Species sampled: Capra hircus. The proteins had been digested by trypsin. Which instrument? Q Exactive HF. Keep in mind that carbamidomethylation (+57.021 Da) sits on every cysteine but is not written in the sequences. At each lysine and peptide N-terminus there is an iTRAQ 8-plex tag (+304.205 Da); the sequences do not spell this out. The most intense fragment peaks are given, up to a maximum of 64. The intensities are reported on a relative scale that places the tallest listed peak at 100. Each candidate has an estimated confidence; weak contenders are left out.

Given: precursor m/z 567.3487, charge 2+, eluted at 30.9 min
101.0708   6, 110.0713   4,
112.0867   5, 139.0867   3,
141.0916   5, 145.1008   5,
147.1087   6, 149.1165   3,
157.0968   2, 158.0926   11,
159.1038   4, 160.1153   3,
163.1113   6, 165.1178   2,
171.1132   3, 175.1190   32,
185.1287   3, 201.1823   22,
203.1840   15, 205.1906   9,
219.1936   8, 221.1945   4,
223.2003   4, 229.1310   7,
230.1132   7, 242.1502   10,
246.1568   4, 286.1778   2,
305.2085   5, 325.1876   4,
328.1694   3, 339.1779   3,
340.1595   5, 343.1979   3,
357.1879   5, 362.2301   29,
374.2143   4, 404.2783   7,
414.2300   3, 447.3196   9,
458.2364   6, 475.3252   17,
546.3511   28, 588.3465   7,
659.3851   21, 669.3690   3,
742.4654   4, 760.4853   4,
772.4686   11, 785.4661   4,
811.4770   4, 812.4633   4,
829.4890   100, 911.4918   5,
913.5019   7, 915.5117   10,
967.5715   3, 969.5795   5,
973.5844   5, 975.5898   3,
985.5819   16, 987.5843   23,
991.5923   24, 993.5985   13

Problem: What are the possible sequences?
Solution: GIALTQAR - very high

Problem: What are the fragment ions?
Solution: imm(Q) at 101.0708 | imm(R-NH3) at 112.0867 | y1-NH3+ at 158.0926 | y1+ at 175.1190 | y2-NH3+ at 229.1310 | y2+ at 246.1568 | internal ALT at 286.1778 | internal LTQ-H2O at 325.1876 | internal LTQ at 343.1979 | y3-NH3+ at 357.1879 | b1+ at 362.2301 | y3+ at 374.2143 | a2+ at 447.3196 | y4-NH3+ at 458.2364 | b2+ at 475.3252 | b3+ at 546.3511 | y5+ at 588.3465 | y6+ at 659.3851 | b5-H2O+ at 742.4654 | b5+ at 760.4853 | y7+ at 772.4686

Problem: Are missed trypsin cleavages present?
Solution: Missed cleavages: none.